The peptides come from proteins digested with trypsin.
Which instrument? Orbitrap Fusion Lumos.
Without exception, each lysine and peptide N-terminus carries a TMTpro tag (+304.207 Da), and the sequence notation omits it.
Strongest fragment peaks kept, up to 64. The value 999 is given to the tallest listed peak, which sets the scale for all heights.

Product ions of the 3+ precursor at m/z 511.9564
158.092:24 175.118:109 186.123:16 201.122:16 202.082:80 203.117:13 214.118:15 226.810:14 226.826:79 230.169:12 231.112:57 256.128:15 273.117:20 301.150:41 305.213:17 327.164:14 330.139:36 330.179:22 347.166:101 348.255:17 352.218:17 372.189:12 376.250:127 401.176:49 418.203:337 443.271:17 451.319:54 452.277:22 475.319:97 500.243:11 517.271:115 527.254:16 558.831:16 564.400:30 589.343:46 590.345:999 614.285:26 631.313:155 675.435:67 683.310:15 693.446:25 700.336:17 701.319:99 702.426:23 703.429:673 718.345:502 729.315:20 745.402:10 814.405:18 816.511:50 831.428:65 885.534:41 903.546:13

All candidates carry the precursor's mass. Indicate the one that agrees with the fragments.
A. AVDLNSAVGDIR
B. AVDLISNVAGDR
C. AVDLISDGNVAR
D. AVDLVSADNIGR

The answer is B, AVDLISNVAGDR.

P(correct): 99%
Peak assignments: b3 (590.345), b4 (703.429), y7 (718.345), y4 (418.203), y6 (631.313), b1 (376.250), y5 (517.271), y1 (175.118), y3 (347.166), y7-NH3 (701.319), b2 (475.319), internal SN (202.082), a4 (675.435), y8 (831.428), b5 (816.511), y4-NH3 (401.176), b6-H2O (885.534), internal SNV (301.150), y3-NH3 (330.139), y6-NH3 (614.285), y1-NH3 (158.092), y2-NH3 (273.117), y8-NH3 (814.405), y7-H2O (700.336), tag ion (305.213), a1 (348.255), internal NV-CO (186.123), internal IS (201.122), internal NV (214.118), b6 (903.546), internal SNVA (372.189), y5-NH3 (500.243)